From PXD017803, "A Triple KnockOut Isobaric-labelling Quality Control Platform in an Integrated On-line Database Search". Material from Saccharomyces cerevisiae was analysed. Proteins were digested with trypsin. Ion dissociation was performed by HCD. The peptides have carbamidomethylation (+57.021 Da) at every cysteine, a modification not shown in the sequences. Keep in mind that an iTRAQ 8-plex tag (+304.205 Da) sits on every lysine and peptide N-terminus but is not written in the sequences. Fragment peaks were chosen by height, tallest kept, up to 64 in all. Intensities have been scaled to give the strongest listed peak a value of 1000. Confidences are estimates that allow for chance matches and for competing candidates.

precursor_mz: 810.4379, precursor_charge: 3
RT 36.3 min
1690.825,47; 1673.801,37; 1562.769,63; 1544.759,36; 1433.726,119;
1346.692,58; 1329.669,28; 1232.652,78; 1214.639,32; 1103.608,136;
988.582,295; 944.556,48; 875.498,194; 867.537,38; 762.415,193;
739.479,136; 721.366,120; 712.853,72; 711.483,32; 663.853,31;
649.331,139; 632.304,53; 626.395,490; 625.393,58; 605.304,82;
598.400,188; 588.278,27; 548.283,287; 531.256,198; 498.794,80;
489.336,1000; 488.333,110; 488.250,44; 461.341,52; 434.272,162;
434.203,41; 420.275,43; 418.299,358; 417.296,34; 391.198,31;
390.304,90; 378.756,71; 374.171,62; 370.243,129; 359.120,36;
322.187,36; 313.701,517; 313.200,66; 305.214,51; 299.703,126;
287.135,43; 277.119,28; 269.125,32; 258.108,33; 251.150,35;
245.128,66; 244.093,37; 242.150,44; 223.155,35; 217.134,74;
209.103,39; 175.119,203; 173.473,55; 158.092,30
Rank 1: LAHLQESNEDLLLTPFER 99%
Modified residues: only the fixed ones | Error: +0.6 ppm | Explained intensity: 89% | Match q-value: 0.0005 | Protein: Large subunit GTPase 1 (LSG1, P53145) | Protein positions: 166-183 | Precursor neutral mass: 2428.292 Da
Fragment assignments: y1-NH3 = 158.092, y1 = 175.119, internal-AH = 209.103, internal-PF-CO = 217.134, internal-HL-CO = 223.155, internal-LQ = 242.150, internal-NE = 244.093, internal-PF = 245.128, internal-HL = 251.150, internal-QE = 258.108, internal-FE = 277.119, y2-NH3 = 287.135, intact tag = 305.214, b3²⁺ = 313.701, internal-AHL = 322.187, internal-NED = 359.120, b4²⁺ = 370.243, internal-PFE = 374.171, a1 = 390.304, b1 = 418.299, y3-NH3 = 434.203, b5²⁺ = 434.272, a2 = 461.341, b2 = 489.336, b6²⁺ = 498.794, y4-NH3 = 531.256, y4 = 548.283, a3 = 598.400, b3 = 626.395, y5-NH3 = 632.304, y5 = 649.331, b9²⁺ = 663.853, a4 = 711.483, b10-NH3²⁺ = 712.853, b10²⁺ = 721.366, b4 = 739.479, y6 = 762.415, b5 = 867.537, y7 = 875.498, y8 = 988.582, y9 = 1103.608, y10-H2O = 1214.639, y10 = 1232.652, y11-NH3 = 1329.669, y11 = 1346.692, y12 = 1433.726, y13-H2O = 1544.759, y13 = 1562.769, y14-NH3 = 1673.801, y14 = 1690.825